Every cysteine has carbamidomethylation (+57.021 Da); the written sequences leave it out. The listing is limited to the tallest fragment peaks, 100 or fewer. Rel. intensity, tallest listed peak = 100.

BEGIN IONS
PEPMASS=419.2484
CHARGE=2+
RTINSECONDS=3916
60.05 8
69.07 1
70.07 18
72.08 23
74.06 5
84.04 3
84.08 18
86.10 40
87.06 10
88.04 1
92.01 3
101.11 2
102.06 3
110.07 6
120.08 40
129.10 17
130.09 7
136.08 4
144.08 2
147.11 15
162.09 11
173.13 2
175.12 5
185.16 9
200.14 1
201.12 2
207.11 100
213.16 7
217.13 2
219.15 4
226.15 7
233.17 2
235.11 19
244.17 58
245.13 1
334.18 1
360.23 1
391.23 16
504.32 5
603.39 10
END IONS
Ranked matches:
* SFVIFPK: 0.99
Modifications: none | Chemical formula: C43H64N8O9 | Theoretical neutral mass: 836.4796 Da | Share of listed intensity explained: 87% | Backbone bonds with an ion: 5 of 6 | Source protein: Delta-aminolevulinic acid dehydratase (PANT1444_LOCUS9313, A0A7S0EJM0) | Measured neutral mass: 836.482 Da | Residues the ladder does not order: S1-F2
Fragment annotation:
mz,ion
60.05,a1
70.07,imm(P)
72.08,imm(V)
84.08,imm(K-NH3)
86.10,imm(L/I)
101.11,imm(K)
120.08,imm(F)
129.10,y1-H2O
130.09,y1-NH3
147.11,y1
185.16,VI-CO internal
207.11,a2
213.16,VI internal
217.13,FP-CO internal
226.15,y2-H2O
235.11,b2
244.17,y2
245.13,FP internal
334.18,b3
360.23,FVI internal
391.23,y3
504.32,y4
603.39,y5

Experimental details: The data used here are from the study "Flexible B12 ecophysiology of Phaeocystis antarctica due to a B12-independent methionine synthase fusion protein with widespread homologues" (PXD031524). Sample source (organism): Phaeocystis antarctica. Cleavage enzyme: trypsin. The peptides were measured on Q Exactive.